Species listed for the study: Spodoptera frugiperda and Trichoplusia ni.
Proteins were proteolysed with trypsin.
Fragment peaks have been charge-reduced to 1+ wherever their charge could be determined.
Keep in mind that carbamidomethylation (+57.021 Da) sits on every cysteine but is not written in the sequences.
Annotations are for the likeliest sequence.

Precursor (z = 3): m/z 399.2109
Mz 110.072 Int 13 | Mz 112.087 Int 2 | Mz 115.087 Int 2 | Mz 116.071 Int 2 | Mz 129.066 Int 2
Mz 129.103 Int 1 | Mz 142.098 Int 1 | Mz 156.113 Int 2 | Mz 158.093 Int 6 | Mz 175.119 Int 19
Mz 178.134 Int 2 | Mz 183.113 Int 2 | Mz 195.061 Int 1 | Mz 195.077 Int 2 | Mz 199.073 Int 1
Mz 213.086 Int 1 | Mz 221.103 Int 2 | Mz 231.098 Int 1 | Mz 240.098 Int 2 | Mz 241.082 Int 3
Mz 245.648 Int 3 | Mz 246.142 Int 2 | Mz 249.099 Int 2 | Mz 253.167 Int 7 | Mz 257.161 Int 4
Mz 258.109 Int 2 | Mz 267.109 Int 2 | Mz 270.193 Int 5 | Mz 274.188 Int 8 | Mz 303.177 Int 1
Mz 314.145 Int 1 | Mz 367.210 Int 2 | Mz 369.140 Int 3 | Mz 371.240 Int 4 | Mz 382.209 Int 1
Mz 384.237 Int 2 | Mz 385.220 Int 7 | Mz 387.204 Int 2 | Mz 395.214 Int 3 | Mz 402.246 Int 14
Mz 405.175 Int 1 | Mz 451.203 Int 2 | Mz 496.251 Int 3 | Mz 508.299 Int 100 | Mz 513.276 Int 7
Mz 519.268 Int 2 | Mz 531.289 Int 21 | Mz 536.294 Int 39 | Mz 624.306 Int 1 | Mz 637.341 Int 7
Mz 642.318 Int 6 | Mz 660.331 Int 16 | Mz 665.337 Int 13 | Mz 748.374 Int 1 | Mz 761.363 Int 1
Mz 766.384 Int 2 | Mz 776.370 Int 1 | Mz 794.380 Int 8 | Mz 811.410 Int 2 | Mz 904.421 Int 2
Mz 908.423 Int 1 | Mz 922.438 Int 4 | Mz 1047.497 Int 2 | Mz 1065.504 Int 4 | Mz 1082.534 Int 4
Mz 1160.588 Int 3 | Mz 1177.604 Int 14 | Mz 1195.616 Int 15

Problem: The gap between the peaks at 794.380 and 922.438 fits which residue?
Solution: Observed difference: 128.058. Matching residue: glutamine (Q). Residue mass: 128.059.

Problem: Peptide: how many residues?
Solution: 9 residues in total.

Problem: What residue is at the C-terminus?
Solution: Arginine, written R.

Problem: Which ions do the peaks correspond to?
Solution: 175.119 is y1 +R; 274.188 is y2 +V; 402.246 is y3 +Q; 531.289 is y4 +E; 660.331 is y5 +E; 1082.534 is y8 +REH; 270.193 is b2 +LR; 536.294 is b4 +EH; 665.337 is b5 +E; 794.380 is b6 +E; 922.438 is b7 +Q; 158.093 is y1-NH3; 257.161 is y2-NH3; 384.237 is y3-H2O; 385.220 is y3-NH3; 513.276 is y4-H2O; 642.318 is y5-H2O; 908.423 is y7-H2O; 1065.504 is y8-NH3; 253.167 is b2-NH3; 382.209 is b3-NH3; 519.268 is b4-NH3; 776.370 is b6-H2O; 904.421 is b7-H2O; 371.240 is a3; 508.299 is a4; 637.341 is a5; 766.384 is a6; 1195.616 is precursor; 240.098 is int(EQ-H2O); 249.099 is int(EH-H2O); 258.109 is int(EQ); 267.109 is int(EH); 110.072 is imm(H); 112.087 is imm(R-NH3)

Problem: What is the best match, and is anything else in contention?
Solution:
1. LREHEEQVR (high)